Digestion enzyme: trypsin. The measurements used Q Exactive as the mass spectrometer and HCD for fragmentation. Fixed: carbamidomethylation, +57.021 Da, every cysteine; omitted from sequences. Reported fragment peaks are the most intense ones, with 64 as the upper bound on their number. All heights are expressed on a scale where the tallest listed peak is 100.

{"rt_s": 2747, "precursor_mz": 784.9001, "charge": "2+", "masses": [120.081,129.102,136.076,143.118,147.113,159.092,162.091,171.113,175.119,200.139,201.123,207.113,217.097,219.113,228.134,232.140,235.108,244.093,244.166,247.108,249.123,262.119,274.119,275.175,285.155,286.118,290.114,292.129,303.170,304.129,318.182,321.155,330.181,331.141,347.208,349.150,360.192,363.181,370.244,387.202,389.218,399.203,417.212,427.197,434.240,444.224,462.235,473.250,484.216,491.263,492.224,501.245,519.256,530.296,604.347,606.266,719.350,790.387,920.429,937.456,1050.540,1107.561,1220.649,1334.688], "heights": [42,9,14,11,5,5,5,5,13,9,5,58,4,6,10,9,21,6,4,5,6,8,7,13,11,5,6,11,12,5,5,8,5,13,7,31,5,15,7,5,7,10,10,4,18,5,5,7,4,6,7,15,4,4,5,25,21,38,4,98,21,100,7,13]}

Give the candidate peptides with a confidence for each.
SFGGIGIFAINEMGR
Confidence: high

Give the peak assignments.
175.12 -> y1 +R | 232.14 -> y2 +G | 363.18 -> y3 +M | 492.22 -> y4 +E | 606.27 -> y5 +N | 719.35 -> y6 +I | 790.39 -> y7 +A | 937.46 -> y8 +F | 1050.54 -> y9 +I | 1107.56 -> y10 +G | 1220.65 -> y11 +I | 1334.69 -> y13 +GG | 235.11 -> b2 +SF | 292.13 -> b3 +G | 349.15 -> b4 +G | 462.24 -> b5 +I | 519.26 -> b6 +G | 920.43 -> y8-17 | 217.10 -> b2-18 | 274.12 -> b3-18 | 331.14 -> b4-18 | 444.22 -> b5-18 | 501.25 -> b6-18 | 207.11 -> a2 | 321.16 -> a4 | 434.24 -> a5 | 491.26 -> a6 | 143.12 -> internal GI-28 | 171.11 -> internal GI | 200.14 -> internal IN-28 | 219.11 -> internal FA | 228.13 -> internal IN | 244.09 -> internal NE | 262.12 -> internal FGG | 285.16 -> internal GGIG | 318.18 -> internal GIF | 389.22 -> internal GIFA | 120.08 -> immonium F

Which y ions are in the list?
y1, y2, y3, y4, y5, y6, y7, y8, y9, y10, y11 and y13.